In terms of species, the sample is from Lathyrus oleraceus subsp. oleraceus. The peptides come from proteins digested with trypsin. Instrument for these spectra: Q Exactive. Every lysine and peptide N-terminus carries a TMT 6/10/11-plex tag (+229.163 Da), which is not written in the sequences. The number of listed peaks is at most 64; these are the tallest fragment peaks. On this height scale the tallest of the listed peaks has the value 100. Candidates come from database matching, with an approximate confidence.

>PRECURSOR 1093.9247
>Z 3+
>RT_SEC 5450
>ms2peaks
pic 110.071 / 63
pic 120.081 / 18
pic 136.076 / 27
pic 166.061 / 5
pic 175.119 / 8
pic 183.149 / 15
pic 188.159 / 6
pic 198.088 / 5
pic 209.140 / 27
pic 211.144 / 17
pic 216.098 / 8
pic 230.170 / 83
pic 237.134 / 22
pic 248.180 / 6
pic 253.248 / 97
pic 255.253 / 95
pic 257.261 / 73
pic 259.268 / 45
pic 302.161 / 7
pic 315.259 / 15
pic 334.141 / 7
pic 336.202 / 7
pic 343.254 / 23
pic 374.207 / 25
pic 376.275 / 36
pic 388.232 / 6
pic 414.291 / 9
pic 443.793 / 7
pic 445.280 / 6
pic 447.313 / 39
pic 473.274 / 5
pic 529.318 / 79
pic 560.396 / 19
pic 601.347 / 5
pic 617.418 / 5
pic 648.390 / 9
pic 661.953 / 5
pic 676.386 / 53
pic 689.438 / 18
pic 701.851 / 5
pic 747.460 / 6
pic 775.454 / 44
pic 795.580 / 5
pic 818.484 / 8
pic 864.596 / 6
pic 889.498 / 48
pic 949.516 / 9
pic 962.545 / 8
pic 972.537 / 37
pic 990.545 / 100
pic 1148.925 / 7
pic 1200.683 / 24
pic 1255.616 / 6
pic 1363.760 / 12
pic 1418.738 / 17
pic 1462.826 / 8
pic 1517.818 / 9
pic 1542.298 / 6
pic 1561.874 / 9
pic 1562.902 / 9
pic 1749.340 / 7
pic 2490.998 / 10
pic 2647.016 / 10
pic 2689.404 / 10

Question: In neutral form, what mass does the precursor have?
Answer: Neutral mass: 3278.752 Da; formula: (m/z − 1.00728) × 3.

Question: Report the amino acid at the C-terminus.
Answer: K, lysine.

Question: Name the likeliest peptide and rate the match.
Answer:
1. LADFVNTPLYVVHVM[+15.9949]SIDAMEEIAK (confidence 0.90)
2. LADFVNTPLYVVHVMSIDAM[+15.9949]EEIAK (confidence 0.10)

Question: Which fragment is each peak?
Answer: y1 (376.275), y2 (447.313), y3 (560.396), y4 (689.438), y5 (818.484), y6 (949.516), b1 (343.254), b2 (414.291), b3 (529.318), b4 (676.386), b5 (775.454), b6 (889.498), b7 (990.545), b9 (1200.683), b11 (1462.826), b12 (1561.874), y11-CH4SO (1418.738), b7-H2O (972.537), a1 (315.259), a4 (648.390), a5 (747.460), a7 (962.545), internal PL-CO (183.149), internal NT-H2O (198.088), internal VH-CO (209.140), internal PL (211.144), internal NT (216.098), internal VH (237.134), internal ADF (334.141), internal VVH (336.202), internal PLY (374.207), internal PLYV (473.274), immonium H (110.071), immonium F (120.081), immonium Y (136.076), whole tag (230.170)